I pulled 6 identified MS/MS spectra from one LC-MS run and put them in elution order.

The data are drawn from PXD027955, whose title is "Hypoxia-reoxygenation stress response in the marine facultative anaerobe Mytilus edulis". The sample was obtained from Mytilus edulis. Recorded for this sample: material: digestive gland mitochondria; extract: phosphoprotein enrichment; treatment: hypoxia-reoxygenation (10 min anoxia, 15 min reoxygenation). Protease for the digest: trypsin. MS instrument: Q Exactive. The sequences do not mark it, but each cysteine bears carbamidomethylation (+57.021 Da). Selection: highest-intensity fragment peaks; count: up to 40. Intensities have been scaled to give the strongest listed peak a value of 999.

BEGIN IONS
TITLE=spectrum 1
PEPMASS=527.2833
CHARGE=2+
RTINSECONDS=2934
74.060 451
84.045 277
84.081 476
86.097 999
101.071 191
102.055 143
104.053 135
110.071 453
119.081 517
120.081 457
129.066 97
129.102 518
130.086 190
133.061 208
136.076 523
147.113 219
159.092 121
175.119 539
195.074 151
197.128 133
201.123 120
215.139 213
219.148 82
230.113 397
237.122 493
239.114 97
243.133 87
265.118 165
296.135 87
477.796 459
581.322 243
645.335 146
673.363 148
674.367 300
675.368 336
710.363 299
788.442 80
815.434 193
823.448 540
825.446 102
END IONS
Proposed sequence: TQLEMFKR selected as M+1 (very high, 98%)
Calculated mass: 1051.5485 Da
Bonds covered: 4 of 7
Peak assignments: 74.060 is a1; 84.045 is imm. E-H2O; 84.081 is imm. K-NH3; 86.097 is imm. L/I; 101.071 is imm. Q; 102.055 is imm. E; 104.053 is imm. M; 120.081 is imm. F; 175.119 is y1; 230.113 is b2; 581.322 is y4; 710.363 is y5; 823.448 is y6

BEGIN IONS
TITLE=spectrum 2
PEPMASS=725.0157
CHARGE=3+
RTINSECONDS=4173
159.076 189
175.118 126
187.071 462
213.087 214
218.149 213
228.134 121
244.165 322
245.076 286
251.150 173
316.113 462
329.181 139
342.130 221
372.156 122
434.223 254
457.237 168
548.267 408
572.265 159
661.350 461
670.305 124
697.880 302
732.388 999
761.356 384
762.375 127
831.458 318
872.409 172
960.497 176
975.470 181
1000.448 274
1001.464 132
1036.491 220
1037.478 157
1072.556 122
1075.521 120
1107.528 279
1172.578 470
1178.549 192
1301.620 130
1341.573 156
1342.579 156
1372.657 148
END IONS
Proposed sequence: ADELDGAKAEPDEVALNSEAK selected as M+1 (very high, 99%)
Calculated mass: 2171.0230 Da
Bonds covered: 13 of 20
Peak assignments: 159.076 is a2; 187.071 is b2; 213.087 is internal-PD; 218.149 is y2; 228.134 is internal-LN; 245.076 is internal-DE; 316.113 is b3; 329.181 is y3-H2O; 342.130 is internal-EPD; 434.223 is y4; 548.267 is y5; 661.350 is y6; 732.388 is y7; 831.458 is y8; 960.497 is y9; 1000.448 is b10; 1075.521 is y10; 1172.578 is y11; 1301.620 is y12; 1341.573 is b13; 1342.579 is b13 M+1; 1372.657 is y13

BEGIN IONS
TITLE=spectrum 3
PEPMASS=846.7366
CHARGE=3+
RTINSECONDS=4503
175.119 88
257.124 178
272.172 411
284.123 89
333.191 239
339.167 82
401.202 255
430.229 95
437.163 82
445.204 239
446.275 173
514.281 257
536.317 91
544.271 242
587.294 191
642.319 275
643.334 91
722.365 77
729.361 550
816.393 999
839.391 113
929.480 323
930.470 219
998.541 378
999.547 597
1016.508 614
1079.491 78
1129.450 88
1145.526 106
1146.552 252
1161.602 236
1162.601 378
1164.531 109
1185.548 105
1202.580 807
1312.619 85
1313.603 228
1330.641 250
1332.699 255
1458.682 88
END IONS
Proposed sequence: TSQQVVDSYAQQGESLSSQNQPR selected as M+1 (very high, 99%)
Calculated mass: 2536.1790 Da
Bonds covered: 12 of 22
Peak assignments: 175.119 is y1; 257.124 is internal-QQ; 272.172 is y2; 401.202 is internal-VVDS; 437.163 is internal-DSYA; 445.204 is b4; 544.271 is b5; 643.334 is b6; 729.361 is y6; 816.393 is y7; 929.480 is y8; 1016.508 is y9; 1079.491 is b10; 1185.548 is y11-NH3; 1202.580 is y11; 1312.619 is y12-H2O; 1313.603 is y12-NH3; 1330.641 is y12; 1458.682 is y13

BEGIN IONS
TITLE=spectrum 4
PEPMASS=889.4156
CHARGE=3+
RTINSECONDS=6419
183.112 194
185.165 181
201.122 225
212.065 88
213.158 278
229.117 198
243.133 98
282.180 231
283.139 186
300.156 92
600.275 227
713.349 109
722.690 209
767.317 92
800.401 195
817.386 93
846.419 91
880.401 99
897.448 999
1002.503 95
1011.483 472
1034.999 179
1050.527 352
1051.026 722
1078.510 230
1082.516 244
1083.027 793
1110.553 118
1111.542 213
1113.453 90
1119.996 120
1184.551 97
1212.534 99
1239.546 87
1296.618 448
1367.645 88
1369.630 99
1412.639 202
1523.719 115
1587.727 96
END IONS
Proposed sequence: NNEDGAIHYQNIGEVNPSIYFDR selected as M+1 (high, 85%); else something unlisted (very low, 15%)
Calculated mass: 2664.2205 Da
Bonds covered: 8 of 22
Peak assignments: 212.065 is b2-NH3; 300.156 is internal-IGE; 600.275 is y4; 713.349 is y5; 800.401 is y6; 897.448 is y7; 1011.483 is y8; 1110.553 is y9; 1296.618 is y11; 1369.630 is b12; 1523.719 is y13

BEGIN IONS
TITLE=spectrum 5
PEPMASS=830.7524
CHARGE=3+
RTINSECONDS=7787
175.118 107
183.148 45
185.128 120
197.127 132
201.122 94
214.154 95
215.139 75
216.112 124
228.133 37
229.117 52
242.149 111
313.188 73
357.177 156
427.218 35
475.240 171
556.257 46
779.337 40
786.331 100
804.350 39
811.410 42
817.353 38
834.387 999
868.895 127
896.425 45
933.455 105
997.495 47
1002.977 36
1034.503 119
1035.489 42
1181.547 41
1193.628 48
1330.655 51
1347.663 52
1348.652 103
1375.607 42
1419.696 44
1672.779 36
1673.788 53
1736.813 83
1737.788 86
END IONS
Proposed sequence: LALQDLVPVTEEM(ox)TVPFDYHR selected as M+1 (high, 90%)
Calculated mass: 2488.2308 Da
Bonds covered: 8 of 20
Peak assignments: 175.118 is y1; 185.128 is b2; 197.127 is internal-VP; 201.122 is internal-VT; 214.154 is internal-LQ-CO; 229.117 is internal-DL; 242.149 is internal-LQ; 313.188 is internal-ALQ; 357.177 is internal-LQD; 427.218 is internal-PVTE; 475.240 is y3; 556.257 is internal-PVTEE; 817.353 is y6-NH3; 834.387 is y6; 868.895 is y14++; 933.455 is y7; 1034.503 is y8; 1181.547 is y9

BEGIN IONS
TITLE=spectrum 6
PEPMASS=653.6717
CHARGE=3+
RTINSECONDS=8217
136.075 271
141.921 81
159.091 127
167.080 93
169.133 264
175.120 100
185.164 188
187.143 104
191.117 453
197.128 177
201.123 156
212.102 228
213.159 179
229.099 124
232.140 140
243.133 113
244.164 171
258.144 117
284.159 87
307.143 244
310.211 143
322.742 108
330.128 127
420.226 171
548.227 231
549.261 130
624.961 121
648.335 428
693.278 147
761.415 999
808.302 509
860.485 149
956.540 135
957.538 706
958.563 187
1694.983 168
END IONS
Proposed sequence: AFDDVLEPNPVLVELCK selected as M+1 (very high, 99%)
Calculated mass: 1956.9867 Da
Bonds covered: 8 of 16
Peak assignments: 169.133 is internal-PV-CO; 185.164 is internal-VL-CO; 191.117 is a2; 197.128 is internal-PV; 212.102 is internal-PN; 213.159 is internal-VL; 243.133 is internal-LE; 307.143 is y2; 310.211 is internal-PVL; 330.128 is internal-DDV; 420.226 is y3; 548.227 is b5; 549.261 is y4; 648.335 is y5; 761.415 is y6; 860.485 is y7; 957.538 is y8